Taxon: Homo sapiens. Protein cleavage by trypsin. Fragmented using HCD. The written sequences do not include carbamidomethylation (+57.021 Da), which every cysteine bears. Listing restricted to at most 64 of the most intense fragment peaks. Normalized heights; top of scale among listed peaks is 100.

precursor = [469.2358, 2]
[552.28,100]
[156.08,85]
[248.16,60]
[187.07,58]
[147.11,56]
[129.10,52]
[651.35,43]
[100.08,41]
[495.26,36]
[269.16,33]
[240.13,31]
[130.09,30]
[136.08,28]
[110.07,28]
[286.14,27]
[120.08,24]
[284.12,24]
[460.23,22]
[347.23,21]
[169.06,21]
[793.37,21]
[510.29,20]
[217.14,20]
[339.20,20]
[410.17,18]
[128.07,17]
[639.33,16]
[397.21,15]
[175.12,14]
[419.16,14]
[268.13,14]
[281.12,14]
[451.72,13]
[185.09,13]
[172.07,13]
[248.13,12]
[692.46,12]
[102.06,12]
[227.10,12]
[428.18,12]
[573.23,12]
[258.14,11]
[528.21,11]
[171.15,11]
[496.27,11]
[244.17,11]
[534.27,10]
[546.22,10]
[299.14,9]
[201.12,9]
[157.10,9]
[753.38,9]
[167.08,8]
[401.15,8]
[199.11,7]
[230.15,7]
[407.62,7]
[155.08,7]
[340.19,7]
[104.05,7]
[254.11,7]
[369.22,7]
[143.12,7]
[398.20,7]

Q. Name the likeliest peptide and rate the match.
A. (+27.99)-VGNEYVTK (prob. 85%); something unlisted (prob. 15%)

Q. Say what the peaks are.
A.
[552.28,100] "n/a"
[156.08,85] "n/a"
[248.16,60] "y2+"
[187.07,58] "n/a"
[147.11,56] "y1+"
[129.10,52] "y1-H2O+"
[651.35,43] "n/a"
[100.08,41] "a1+"
[495.26,36] "n/a"
[269.16,33] "n/a"
[240.13,31] "n/a"
[130.09,30] "y1-NH3+"
[136.08,28] "imm. Y"
[110.07,28] "n/a"
[286.14,27] "n/a"
[120.08,24] "n/a"
[284.12,24] "n/a"
[460.23,22] "precursor-H2O++"
[347.23,21] "y3+"
[169.06,21] "n/a"
[793.37,21] "y7-NH3+"
[510.29,20] "y4+"
[217.14,20] "n/a"
[339.20,20] "n/a"
[410.17,18] "b4-H2O+"
[128.07,17] "b1+"
[639.33,16] "y5+"
[397.21,15] "n/a"
[175.12,14] "n/a"
[419.16,14] "n/a"
[268.13,14] "n/a"
[281.12,14] "b3-H2O+"
[451.72,13] "n/a"
[185.09,13] "b2+"
[172.07,13] "n/a"
[248.13,12] "n/a"
[692.46,12] "n/a"
[102.06,12] "imm. E"
[227.10,12] "n/a"
[428.18,12] "b4+"
[573.23,12] "b5-H2O+"
[258.14,11] "n/a"
[528.21,11] "n/a"
[171.15,11] "n/a"
[496.27,11] "n/a"
[244.17,11] "n/a"
[534.27,10] "n/a"
[546.22,10] "n/a"
[299.14,9] "b3+"
[201.12,9] "n/a"
[157.10,9] "a2+"
[753.38,9] "y6+"
[167.08,8] "b2-H2O+"
[401.15,8] "n/a"
[199.11,7] "n/a"
[230.15,7] "y2-H2O+"
[407.62,7] "n/a"
[155.08,7] "n/a"
[340.19,7] "n/a"
[104.05,7] "n/a"
[254.11,7] "n/a"
[369.22,7] "n/a"
[143.12,7] "n/a"
[398.20,7] "n/a"

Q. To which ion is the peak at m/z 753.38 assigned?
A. m/z: 753.38 | Ion: y6+ | Description: the last 6 residues (NEYVTK), charge 1+

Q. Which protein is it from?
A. Myosin-2 (MYH2, Q9UKX2), residues 409 to 416 (not unique: other genes encoding it, 7).